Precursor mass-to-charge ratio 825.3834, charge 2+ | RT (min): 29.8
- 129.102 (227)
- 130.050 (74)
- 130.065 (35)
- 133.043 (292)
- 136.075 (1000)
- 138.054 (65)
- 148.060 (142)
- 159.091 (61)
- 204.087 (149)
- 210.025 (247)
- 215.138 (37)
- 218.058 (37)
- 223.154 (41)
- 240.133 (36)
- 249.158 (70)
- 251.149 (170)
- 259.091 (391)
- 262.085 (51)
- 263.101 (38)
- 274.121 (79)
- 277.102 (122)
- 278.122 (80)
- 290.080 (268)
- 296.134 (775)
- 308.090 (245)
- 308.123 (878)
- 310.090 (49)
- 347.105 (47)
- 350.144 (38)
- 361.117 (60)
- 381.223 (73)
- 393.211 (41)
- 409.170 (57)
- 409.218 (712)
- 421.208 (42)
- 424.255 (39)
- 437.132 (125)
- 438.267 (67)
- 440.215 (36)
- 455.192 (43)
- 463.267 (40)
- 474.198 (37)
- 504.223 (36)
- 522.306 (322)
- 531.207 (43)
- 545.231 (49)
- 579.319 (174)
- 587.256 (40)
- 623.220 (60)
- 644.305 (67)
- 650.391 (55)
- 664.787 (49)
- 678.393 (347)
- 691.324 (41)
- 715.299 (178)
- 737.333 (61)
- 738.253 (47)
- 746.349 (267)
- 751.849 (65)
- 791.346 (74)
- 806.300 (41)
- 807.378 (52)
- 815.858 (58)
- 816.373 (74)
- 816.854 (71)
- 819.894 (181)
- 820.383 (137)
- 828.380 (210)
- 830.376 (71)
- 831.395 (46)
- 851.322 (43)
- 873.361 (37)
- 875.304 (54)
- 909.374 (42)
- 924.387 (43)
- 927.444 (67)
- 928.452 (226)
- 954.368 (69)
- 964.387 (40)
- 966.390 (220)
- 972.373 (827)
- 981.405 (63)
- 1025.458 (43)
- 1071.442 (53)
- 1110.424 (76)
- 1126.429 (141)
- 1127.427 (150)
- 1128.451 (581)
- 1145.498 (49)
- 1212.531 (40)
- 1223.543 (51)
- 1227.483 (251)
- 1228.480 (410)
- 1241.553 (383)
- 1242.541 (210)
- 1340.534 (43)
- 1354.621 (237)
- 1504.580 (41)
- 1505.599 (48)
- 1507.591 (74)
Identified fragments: 148.06 = y(1) +E, 277.10 = y(2) +E, 738.25 = y(7), 875.30 = y(8) +H, 972.37 = y(9) +P, 1071.44 = y(10) +V, 1128.45 = y(11) +G, 1241.55 = y(12) +L, 1354.62 = y(13) +L, 746.35 = y(14)²⁺ +H, 296.13 = b(3) +SAH, 409.22 = b(4) +L, 522.31 = b(5) +L, 579.32 = b(6) +G, 678.39 = b(7) +V, 751.85 = b(15)²⁺, 130.05 = y(1)-H2O, 259.09 = y(2)-H2O, 954.37 = y(9)-H2O, 1223.54 = y(12)-H2O, 737.33 = y(14)-H2O²⁺, 278.12 = b(3)-H2O, 381.22 = a(4), 650.39 = a(7), 816.37 = parent-H2O²⁺, 816.85 = parent-NH3²⁺, 223.15 = int. HL-CO, 251.15 = int. HL, 350.14 = int. PHD, 361.12 = int. DGMG
Call: SAHLLGVPHDGMGTEE (prob. 99%)
Precursor mass error: +0.4 ppm; Intensity explained: 44%; Residues whose order the peaks leave open: S1-A2, D10-T14

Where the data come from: Venom (10 µg) reduced, alkylated, digested with trypsin/Glu-C/chymotrypsin at high and low ratios (MELD), pooled; nanoLC (HSS T3 C18) on Q Exactive Plus, positive mode, Top12 DDA. Conditions of this sample: organism: Tityus metuendus; material: crude soluble venom; extract: multi-enzymatic limited digestion (trypsin, Glu-C, chymotrypsin); method: nanoLC-MS/MS, Q Exactive Plus, positive mode, DDA Top12. The spectra were recorded with HCD fragmentation.